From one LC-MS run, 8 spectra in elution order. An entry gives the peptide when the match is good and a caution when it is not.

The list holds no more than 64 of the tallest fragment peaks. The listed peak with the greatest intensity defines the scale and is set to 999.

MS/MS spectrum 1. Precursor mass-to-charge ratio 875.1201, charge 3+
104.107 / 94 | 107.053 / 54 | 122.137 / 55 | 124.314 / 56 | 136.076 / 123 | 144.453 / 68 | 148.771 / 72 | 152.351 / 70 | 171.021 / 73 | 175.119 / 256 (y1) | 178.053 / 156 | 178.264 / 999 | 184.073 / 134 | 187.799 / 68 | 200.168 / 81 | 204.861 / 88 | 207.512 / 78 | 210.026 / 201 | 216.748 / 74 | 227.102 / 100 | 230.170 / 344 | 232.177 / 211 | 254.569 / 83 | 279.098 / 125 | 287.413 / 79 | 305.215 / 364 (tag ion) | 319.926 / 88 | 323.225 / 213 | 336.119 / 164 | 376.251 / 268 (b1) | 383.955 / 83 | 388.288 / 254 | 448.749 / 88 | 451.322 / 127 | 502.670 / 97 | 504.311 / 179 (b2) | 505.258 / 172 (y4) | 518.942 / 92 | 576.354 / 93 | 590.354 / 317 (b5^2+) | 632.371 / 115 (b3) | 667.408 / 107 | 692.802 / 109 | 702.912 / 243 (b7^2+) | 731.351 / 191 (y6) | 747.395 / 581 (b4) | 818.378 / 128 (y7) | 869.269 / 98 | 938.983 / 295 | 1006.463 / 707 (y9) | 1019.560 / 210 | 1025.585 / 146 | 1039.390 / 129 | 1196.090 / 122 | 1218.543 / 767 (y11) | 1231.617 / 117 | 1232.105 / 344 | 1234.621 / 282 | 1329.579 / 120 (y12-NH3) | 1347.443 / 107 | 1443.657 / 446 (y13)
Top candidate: (tmtpro)-AQQDK(tmtpro)PQPDSTSPEQMAR via the M+1 peak, probability 99%
Formula: C97[13C]14H182N28[15N]4O38S; Monoisotopic mass: 2621.3365 Da; Source protein: PGC-1 and ERR-induced regulator in muscle protein 1 (Perm1, Q149B8); Order taken from the database: P6-Q7, P8-D9, S10-T11, P13-E14, Q15-A17

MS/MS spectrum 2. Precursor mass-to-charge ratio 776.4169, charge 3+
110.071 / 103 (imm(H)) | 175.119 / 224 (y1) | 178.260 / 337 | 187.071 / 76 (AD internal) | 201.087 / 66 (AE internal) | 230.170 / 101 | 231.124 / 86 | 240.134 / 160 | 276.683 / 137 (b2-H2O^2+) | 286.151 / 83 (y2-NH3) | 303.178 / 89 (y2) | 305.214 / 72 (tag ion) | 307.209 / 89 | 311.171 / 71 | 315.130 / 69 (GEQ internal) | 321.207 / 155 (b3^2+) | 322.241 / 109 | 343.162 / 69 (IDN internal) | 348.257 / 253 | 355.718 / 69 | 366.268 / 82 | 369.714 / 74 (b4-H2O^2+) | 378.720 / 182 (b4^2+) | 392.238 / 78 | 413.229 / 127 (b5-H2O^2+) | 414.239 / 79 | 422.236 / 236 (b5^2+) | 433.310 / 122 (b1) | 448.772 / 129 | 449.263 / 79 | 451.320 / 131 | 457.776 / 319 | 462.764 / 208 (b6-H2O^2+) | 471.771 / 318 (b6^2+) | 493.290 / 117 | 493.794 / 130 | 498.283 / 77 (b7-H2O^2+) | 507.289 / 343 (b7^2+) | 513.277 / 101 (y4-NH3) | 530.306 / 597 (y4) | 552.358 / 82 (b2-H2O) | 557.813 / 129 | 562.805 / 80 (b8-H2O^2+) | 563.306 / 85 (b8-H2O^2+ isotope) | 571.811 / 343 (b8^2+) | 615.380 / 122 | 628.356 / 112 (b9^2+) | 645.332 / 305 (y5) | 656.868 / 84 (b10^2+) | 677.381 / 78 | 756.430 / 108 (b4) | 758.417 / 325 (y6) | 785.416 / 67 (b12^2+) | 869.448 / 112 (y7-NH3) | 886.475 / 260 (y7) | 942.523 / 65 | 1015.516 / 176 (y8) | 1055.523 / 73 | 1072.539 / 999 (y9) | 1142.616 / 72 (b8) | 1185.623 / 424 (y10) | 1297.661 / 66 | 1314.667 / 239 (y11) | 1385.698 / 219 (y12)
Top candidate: (tmtpro)-KHADSVAELGEQIDNLQR, probability 98%
Formula: C92[13C]7H164N28[15N]2O34; Monoisotopic mass: 2326.2202 Da; Order taken from the database: H2-A3, N15-L16

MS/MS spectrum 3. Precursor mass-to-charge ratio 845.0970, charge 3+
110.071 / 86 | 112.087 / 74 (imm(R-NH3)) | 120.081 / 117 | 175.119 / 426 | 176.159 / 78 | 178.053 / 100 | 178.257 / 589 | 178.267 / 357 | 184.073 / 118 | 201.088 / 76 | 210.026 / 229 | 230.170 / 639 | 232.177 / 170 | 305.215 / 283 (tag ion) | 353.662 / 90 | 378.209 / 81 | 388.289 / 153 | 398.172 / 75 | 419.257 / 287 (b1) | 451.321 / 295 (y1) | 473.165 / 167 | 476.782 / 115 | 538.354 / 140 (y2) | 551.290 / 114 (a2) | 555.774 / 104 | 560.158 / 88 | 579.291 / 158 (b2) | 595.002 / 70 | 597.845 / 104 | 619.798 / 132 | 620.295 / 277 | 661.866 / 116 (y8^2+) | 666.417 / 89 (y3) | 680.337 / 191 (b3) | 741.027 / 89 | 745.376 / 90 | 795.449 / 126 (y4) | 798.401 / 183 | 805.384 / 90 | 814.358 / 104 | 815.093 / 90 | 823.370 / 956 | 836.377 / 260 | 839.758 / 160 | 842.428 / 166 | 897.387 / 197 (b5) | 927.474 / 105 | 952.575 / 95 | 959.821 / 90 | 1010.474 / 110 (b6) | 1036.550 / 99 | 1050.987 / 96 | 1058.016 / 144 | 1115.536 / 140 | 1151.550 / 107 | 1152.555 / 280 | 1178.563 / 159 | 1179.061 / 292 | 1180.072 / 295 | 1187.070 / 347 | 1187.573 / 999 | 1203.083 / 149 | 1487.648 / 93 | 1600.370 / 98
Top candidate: (tmtpro)-NC(cam)TC(cam)GLAEELEREQSK(tmtpro) via the M+1 peak, probability 90%
Formula: C91[13C]14H176N26[15N]4O37S2; Monoisotopic mass: 2531.2605 Da; Source protein: Anamorsin (Ciapin1, Q8WTY4); Order taken from the database: C4-G5, A7-E8, E9-R12

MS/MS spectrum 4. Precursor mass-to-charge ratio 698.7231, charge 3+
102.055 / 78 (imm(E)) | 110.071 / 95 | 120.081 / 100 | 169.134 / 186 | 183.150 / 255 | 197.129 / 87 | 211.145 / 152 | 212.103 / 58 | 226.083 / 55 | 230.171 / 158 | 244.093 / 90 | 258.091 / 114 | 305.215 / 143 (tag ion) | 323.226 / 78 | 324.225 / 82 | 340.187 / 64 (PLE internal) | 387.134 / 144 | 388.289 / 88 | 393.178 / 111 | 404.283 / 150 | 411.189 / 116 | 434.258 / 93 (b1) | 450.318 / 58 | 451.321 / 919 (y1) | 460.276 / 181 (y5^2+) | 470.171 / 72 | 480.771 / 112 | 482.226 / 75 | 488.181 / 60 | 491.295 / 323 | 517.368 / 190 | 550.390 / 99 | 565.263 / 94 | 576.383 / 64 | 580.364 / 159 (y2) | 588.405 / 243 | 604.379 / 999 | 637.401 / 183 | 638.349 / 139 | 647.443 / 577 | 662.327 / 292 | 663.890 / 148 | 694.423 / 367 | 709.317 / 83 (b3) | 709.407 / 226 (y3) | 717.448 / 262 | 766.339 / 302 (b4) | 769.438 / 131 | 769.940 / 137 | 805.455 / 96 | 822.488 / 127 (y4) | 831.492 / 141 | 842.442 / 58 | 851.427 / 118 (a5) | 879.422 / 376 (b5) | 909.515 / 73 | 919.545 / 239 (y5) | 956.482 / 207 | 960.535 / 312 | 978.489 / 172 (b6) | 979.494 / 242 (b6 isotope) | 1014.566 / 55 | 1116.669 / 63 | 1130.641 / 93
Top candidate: (tmtpro)-EC(cam)DGIVPVPLEEK(tmtpro) via the M+1 peak, probability 99%
Formula: C80[13C]14H155N17[15N]4O29S; Monoisotopic mass: 2092.1371 Da; Source protein: Small ribosomal subunit protein bS6m (Mrps6, P58064); Order taken from the database: C2-D3, P7-V8

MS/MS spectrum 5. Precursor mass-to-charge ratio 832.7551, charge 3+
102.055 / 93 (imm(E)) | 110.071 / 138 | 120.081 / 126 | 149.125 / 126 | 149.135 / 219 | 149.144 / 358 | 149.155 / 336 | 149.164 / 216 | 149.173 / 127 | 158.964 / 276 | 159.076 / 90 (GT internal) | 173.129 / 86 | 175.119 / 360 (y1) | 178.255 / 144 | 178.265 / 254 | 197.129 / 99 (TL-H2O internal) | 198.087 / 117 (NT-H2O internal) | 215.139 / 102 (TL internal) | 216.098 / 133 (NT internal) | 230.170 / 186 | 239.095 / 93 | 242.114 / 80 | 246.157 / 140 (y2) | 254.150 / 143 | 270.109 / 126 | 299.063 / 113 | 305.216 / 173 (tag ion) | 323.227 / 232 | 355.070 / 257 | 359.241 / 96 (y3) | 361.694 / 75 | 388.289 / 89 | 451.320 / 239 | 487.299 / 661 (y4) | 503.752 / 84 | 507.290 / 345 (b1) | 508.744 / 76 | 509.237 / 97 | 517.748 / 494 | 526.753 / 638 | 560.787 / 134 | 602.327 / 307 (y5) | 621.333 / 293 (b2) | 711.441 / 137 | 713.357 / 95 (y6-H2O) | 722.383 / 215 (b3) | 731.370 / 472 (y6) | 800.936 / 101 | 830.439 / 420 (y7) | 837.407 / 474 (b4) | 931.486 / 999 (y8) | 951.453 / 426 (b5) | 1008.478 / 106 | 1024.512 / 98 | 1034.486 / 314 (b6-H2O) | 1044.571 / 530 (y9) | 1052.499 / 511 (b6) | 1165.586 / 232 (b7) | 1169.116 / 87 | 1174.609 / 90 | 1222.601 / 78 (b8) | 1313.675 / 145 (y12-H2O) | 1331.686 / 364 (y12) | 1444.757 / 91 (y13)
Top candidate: (tmtpro)-W(ox)NTDNTLGTEITVEDQLAR, probability 90%
Formula: C100[13C]7H171N27[15N]2O39; Monoisotopic mass: 2495.2465 Da; Source protein: Non-selective voltage-gated ion channel VDAC1 (Vdac1, Q60932); Order taken from the database: T9-E10

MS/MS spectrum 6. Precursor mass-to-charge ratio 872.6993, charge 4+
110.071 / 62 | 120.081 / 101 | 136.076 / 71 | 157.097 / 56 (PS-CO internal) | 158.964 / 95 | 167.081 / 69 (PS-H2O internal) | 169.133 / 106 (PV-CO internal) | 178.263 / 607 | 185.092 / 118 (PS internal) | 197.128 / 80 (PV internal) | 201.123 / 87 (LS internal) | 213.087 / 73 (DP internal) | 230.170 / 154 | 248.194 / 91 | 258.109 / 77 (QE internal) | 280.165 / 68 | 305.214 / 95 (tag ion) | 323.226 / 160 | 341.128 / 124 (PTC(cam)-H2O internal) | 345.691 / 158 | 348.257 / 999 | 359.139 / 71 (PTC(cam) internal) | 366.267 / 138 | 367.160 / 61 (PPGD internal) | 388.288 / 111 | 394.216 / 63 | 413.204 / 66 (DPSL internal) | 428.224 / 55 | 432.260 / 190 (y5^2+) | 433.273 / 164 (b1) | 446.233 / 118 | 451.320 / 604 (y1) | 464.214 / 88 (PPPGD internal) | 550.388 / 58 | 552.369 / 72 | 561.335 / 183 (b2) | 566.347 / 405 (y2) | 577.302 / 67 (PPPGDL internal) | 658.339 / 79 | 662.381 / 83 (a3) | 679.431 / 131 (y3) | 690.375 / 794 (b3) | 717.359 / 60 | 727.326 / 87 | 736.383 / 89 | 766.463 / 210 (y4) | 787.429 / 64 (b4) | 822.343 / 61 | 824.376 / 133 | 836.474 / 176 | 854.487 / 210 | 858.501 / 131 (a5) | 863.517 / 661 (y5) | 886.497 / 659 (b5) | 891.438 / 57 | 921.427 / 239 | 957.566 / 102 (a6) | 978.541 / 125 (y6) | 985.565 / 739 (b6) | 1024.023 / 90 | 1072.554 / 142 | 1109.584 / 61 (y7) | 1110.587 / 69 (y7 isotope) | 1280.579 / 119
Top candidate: (tmtpro)-QQEPVVPTC(cam)PPPGDLSAADLMDPSLDK(tmtpro) via the M+2 peak, probability 99%
Formula: C139[13C]14H247N33[15N]4O50S2; Monoisotopic mass: 3484.7715 Da; Source protein: Obscurin (Obscn, A2AAJ9); Order taken from the database: P7-L20

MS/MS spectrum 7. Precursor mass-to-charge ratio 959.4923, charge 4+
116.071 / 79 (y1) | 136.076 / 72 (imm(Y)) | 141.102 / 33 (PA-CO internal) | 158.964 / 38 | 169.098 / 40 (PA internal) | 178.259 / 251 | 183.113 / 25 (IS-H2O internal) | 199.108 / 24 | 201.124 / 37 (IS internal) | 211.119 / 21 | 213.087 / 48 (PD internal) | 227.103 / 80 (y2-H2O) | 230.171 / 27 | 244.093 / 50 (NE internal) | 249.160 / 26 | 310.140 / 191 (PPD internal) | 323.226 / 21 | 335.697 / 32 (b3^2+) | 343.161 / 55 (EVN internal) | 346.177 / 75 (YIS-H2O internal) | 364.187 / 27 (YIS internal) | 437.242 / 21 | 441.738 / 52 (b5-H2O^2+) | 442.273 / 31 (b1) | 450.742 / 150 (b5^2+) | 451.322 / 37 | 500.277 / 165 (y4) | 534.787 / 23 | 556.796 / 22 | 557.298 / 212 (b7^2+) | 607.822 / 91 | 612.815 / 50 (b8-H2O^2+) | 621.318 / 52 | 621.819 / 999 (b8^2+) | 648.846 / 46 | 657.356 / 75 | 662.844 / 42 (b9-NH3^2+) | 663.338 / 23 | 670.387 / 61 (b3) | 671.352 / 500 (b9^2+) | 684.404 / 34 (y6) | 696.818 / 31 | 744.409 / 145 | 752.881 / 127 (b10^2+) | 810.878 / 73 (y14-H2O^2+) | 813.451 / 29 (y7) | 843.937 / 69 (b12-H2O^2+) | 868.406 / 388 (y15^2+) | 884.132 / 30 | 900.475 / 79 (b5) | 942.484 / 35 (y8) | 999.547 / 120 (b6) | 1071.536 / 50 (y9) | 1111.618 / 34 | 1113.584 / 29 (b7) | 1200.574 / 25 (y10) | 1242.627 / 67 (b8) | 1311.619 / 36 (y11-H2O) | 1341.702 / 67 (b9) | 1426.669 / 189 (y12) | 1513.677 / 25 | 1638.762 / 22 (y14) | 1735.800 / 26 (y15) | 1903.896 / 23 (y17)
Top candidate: (tmtpro)-HLDTEVNEVYISLLPAPPDPEEEEEIARVEP via the M+1 peak, probability 99%
Formula: C164[13C]7H266N38[15N]2O59; Monoisotopic mass: 3832.9219 Da; Source protein: Heat shock protein beta-2 (Hspb2, Q99PR8); Order taken from the database: L2-D3, T4-E5, I11-L14, P15-A16, P18-D19, P20-E21, I26-A27, R28-E30

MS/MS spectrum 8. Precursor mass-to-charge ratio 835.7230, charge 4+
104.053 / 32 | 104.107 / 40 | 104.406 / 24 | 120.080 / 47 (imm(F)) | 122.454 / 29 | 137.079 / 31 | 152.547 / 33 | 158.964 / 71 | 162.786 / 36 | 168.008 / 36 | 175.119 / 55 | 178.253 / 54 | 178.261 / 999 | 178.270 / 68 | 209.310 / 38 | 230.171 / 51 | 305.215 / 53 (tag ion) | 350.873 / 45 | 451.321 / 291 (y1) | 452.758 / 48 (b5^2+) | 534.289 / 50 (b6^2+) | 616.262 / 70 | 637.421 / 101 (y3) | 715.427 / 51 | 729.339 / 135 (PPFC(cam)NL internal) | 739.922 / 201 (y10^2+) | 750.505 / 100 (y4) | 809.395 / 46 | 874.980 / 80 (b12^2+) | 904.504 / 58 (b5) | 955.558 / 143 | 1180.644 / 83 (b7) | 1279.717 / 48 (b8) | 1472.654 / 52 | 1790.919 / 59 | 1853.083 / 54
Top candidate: (tmtpro)-KDQVEYLVQQNVIPPFC(cam)NLLSVK(tmtpro), probability 65%; alternatively K(tmtpro)DQVEYLVQQNVIPPFC(cam)NLLSVK(tmtpro), probability 25%
The doubt is over which residue is modified.
Source protein: Importin subunit alpha-4 (Kpna3, O35344)

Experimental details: The sample originates from Mus musculus. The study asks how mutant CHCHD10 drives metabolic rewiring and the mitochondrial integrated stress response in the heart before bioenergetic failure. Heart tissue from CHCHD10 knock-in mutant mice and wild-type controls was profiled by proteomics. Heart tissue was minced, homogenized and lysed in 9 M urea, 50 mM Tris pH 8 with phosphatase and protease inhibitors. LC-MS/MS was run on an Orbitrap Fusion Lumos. Conditions of this sample: material: heart. Digestion of the proteins employed trypsin. Instrument: Orbitrap Fusion Lumos (fragmentation by HCD).